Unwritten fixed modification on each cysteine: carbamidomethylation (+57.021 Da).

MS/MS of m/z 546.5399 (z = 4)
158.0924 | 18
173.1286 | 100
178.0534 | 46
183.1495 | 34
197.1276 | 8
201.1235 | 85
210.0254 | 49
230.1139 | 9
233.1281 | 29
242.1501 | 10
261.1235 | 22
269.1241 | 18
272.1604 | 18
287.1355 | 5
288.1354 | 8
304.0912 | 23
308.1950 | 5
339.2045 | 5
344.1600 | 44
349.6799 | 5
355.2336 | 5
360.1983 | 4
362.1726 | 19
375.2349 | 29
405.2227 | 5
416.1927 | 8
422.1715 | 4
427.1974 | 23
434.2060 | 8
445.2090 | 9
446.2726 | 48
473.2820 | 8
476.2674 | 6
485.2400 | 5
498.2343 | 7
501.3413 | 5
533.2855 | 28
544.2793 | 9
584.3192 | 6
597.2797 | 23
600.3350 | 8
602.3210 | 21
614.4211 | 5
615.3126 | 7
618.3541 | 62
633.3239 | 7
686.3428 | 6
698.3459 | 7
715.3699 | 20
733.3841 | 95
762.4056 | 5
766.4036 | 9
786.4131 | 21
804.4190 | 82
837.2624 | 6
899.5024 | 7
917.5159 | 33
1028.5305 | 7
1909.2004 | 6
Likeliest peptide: SLAPYTTVFGTQLADATATVR [0.99]
PTMs: none; Calculated monoisotopic mass: 2182.1270 Da; Error: +1.6 ppm; Explained intensity: 65%; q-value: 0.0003; Observed mass: 2182.130 Da; Order not fixed by the main ion series: S1-L2, P4-T6, T7-F9, G10-L13, A16-T17, T19-R21
Peaks accounted for: 158.0924 (y1-NH3), 173.1286 (a2), 201.1235 (b2), 230.1139 (int TQ), 233.1281 (int PY-CO), 242.1501 (int QL), 261.1235 (int PY), 269.1241 (int GTQ-H2O), 272.1604 (b3), 287.1355 (int GTQ), 344.1600 (int PYT-H2O), 362.1726 (int PYT), 375.2349 (y3), 434.2060 (int FGTQ), 446.2726 (y4), 602.3210 (y12++), 615.3126 (b6-H2O), 618.3541 (y6), 633.3239 (b6), 715.3699 (y7-H2O), 733.3841 (y7), 786.4131 (y8-H2O), 804.4190 (y8), 899.5024 (y9-H2O), 1028.5305 (y10-NH3)

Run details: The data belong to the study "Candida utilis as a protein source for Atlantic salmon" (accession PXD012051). Species of origin: Salmo salar. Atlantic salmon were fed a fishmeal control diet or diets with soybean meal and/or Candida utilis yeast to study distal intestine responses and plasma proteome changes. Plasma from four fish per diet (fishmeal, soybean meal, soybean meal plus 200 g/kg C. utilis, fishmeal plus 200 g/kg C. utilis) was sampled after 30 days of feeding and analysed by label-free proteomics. Recorded for this sample: material: blood plasma. Proteins were cut into peptides with trypsin. The mass spectrometer used for acquisition was Q Exactive.